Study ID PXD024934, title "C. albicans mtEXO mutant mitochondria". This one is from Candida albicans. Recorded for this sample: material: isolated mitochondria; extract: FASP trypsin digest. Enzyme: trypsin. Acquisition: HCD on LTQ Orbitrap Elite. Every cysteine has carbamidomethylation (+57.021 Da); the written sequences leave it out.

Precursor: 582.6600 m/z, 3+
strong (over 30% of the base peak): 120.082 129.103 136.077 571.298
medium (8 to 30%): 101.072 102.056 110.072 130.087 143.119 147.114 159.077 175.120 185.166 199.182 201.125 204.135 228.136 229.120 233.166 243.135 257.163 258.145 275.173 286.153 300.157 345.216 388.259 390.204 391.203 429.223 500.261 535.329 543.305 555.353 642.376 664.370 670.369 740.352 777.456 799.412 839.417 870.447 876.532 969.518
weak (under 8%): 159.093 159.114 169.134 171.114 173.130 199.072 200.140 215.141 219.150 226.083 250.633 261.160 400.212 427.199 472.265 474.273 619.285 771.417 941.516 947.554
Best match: RGSQAAVEAVIEFLQK, very high
PTMs: none
Chemical formula: C77H128N22O24
Share of listed intensity explained: 72%
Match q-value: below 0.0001
Fragment assignments: 101.072 [imm. Q] | 102.056 [imm. E] | 120.082 [imm. F] | 129.103 [y1-H2O] | 130.087 [y1-NH3] | 143.119 [internal-AV-CO] | 147.114 [y1] | 171.114 [internal-AV] | 201.125 [internal-VE-CO] | 215.141 [internal-IE-CO] | 229.120 [internal-VE] | 233.166 [internal-FL-CO] | 243.135 [internal-IE] | 250.633 [b5++] | 257.163 [y2-H2O] | 258.145 [y2-NH3] | 261.160 [internal-FL] | 275.173 [y2] | 286.153 [b6++] | 300.157 [internal-AVE] | 388.259 [y3] | 390.204 [internal-IEF] | 391.203 [b8-H2O++] | 400.212 [b8++] | 429.223 [b4] | 472.265 [a5] | 500.261 [b5] | 535.329 [y4] | 543.305 [a6] | 571.298 [b6] | 642.376 [a7] | 664.370 [y5] | 670.369 [b7] | 771.417 [a8] | 777.456 [y6] | 799.412 [b8] | 870.447 [b9] | 876.532 [y7] | 947.554 [y8] | 969.518 [b10]